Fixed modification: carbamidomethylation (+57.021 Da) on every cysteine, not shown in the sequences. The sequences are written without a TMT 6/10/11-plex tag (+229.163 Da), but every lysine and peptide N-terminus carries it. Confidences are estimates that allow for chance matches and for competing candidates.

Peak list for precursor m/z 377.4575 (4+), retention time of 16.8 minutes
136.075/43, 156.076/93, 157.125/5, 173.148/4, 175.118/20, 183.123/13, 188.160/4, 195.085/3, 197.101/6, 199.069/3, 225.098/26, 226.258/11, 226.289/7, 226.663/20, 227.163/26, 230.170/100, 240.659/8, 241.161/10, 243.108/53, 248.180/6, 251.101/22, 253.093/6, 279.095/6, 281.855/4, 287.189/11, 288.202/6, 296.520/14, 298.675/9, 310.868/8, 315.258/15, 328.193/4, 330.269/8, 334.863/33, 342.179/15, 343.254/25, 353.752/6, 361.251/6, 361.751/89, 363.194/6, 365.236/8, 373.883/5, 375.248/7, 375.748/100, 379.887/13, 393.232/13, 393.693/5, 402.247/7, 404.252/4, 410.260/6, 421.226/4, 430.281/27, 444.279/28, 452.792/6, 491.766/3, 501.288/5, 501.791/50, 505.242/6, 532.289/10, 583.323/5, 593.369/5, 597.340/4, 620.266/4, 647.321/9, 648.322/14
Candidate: YKHDYVSH [99%]
Modifications: only the fixed ones
Chemical formula: C64[13C]8H105N15[15N]2O18
Theoretical neutral mass: 1505.8033 Da
Matched intensity: 57%
Bonds covered: 7 of 7
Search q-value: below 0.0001
Protein: TP53-binding protein 1 (TP53BP1, Q12888)
Location: 1965-1972
Neutral mass: 1505.801 Da
Stretches of unproven order: none
Labelled peaks: 136.075: immonium Y, 156.076: y1, 225.098: y2-18, 230.170: intact tag, 243.108: y2, 251.101: DY-28 internal, 253.093: HD internal, 279.095: DY internal, 296.520: b3(3+), 334.863: b4(3+), 342.179: y3, 365.236: a1, 375.748: b2(2+), 393.232: b1, 444.279: b3(2+), 501.791: b4(2+), 505.242: y4, 583.323: b5(2+), 620.266: y5

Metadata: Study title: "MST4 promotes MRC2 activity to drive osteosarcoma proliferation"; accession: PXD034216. Sample species: Homo sapiens. Conditions of this sample: strain: SaOS-2; material: osteosarcoma cells; tmt mix: MST4 overexpression and empty vector control, three replicates each. The digesting enzyme was trypsin. Precursors were fragmented using HCD; instrument: Orbitrap Fusion.